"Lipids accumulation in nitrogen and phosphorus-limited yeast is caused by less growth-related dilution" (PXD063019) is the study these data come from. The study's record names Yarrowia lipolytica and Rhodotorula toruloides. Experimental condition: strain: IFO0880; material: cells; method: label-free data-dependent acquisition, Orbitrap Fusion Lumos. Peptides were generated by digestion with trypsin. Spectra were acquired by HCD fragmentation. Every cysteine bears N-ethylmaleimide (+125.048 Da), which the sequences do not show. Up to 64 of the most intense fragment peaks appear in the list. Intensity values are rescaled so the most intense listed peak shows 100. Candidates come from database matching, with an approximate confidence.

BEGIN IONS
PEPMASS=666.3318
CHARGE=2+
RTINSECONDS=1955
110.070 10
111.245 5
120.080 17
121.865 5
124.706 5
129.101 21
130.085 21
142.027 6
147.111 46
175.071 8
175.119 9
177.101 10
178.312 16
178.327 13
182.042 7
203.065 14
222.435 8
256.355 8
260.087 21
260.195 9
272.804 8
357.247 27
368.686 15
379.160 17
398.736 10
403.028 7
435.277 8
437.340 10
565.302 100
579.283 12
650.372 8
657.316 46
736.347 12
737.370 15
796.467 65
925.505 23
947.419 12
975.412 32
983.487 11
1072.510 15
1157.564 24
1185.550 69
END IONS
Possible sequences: {"SDGFEGPREPIK": "tentative", "SDGFEGPREPLK": "tentative"}
Measured neutral mass: 1330.649 Da
Assignments, taking the likeliest candidate:
120.080  immonium F
129.101  y1-18
130.085  y1-17
147.111  y1
175.071  a2
203.065  b2
260.087  b3
260.195  y2
357.247  y3
398.736  y7(2+)
565.302  y10(2+)
796.467  y7
925.505  y8
947.419  a9
975.412  b9
1185.550  b11